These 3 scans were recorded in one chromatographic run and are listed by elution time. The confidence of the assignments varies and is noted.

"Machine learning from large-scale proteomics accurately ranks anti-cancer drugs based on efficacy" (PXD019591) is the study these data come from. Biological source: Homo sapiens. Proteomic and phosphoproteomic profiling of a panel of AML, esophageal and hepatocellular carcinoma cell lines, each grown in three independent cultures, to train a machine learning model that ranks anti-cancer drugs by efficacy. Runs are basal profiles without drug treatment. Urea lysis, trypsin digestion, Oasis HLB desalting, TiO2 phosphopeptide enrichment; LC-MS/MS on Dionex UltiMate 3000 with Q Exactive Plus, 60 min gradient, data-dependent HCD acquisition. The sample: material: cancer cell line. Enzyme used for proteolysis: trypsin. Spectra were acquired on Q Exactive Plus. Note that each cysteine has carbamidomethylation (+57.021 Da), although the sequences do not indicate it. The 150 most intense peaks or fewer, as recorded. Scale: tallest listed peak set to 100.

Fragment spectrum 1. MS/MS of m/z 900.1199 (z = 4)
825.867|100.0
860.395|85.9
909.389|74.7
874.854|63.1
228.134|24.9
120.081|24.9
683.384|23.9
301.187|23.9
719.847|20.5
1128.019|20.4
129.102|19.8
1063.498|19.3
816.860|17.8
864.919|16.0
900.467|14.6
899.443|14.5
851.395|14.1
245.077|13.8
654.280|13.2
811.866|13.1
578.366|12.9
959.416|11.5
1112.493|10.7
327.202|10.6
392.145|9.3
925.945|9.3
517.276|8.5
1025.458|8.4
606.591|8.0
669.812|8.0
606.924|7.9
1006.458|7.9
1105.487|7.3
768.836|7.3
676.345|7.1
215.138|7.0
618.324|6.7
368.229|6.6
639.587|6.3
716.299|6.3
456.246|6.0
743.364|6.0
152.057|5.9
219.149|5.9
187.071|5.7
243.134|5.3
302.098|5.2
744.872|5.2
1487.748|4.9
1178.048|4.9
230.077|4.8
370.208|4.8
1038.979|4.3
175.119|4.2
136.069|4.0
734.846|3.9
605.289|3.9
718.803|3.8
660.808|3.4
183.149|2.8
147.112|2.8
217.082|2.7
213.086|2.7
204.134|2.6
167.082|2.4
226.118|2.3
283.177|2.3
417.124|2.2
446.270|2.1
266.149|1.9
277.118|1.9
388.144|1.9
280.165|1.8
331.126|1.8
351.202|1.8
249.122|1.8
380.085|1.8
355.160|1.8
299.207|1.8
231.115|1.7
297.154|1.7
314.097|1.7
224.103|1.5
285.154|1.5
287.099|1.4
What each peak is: 909.389 = y16-H3PO4++; 120.081 = imm. F; 301.187 = y3; 719.847 = y13-H3PO4++; 129.102 = y1-H2O; 654.280 = b12++; 578.366 = b6-H3PO4; 392.145 = int DEF; 517.276 = y5-H3PO4; 1025.458 = y9-H3PO4; 669.812 = b13-H3PO4++; 1006.458 = b9; 768.836 = y13++; 676.345 = b6; 618.324 = y6-H3PO4; 368.229 = b4-H3PO4; 716.299 = y6; 302.098 = int DGE; 370.208 = y4-H3PO4; 605.289 = b12-H3PO4++; 718.803 = b13++; 147.112 = y1; 204.134 = y2; 283.177 = y3-H2O; 417.124 = int DGED; 388.144 = int TNDG; 331.126 = int TND; 380.085 = int PS[+79.9663]D; 299.207 = b3; 287.099 = int NDG
Candidates:
* VKAS[+79.9663]PITNDGEDEFVPS[+79.9663]DGLDKDEYTFS[+79.9663]PGK (98%)

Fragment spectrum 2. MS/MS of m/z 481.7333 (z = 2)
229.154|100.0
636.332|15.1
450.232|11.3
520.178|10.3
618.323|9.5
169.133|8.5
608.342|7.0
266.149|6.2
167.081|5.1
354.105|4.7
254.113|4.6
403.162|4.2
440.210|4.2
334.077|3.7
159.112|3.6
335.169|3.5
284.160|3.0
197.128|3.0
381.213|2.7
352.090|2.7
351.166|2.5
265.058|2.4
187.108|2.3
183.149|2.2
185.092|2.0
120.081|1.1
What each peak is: 229.154 = y2; 636.332 = b7-H3PO4; 520.178 = b5-H2O; 169.133 = int PV-CO; 266.149 = int SPV-H2O; 167.081 = int PS-H2O; 354.105 = b3; 440.210 = b5-H3PO4; 334.077 = int S[+79.9663]PS-H2O; 159.112 = a2; 284.160 = int SPV; 197.128 = int PV; 381.213 = int PSPV; 352.090 = int S[+79.9663]PS; 265.058 = int S[+79.9663]P; 187.108 = b2; 185.092 = int PS
Candidates:
* SVS[+79.9663]PSPVPL (90%)
* SVSPS[+79.9663]PVPL (10%)

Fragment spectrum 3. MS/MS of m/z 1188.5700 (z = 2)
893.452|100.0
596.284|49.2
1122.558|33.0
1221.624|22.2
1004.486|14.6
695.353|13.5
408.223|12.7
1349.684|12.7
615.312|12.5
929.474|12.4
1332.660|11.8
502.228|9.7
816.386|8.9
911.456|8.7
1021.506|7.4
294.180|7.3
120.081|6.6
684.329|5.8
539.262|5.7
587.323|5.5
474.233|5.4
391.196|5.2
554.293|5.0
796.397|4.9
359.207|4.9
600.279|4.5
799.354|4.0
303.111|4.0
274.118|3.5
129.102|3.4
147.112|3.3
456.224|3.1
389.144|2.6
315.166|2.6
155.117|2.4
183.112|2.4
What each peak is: 893.452 = y8; 596.284 = y5; 1122.558 = y10; 1221.624 = y11; 1004.486 = y9-NH3; 695.353 = y6; 408.223 = y3; 1349.684 = y12; 615.312 = b6-H3PO4; 929.474 = b9-H3PO4; 1332.660 = y12-NH3; 502.228 = b5-H3PO4; 816.386 = b8-H3PO4; 1021.506 = y9; 294.180 = y2; 120.081 = imm. F; 539.262 = y4; 391.196 = y3-NH3; 796.397 = y7; 600.279 = int PTVGMN; 303.111 = int GMN; 129.102 = y1-H2O; 147.112 = y1; 315.166 = int LSN
Candidates:
* LDFGS[+79.9663]LSNLQVTQPTVGMNFK (75%)
* LDFGSLS[+79.9663]NLQVTQPTVGMNFK (20%)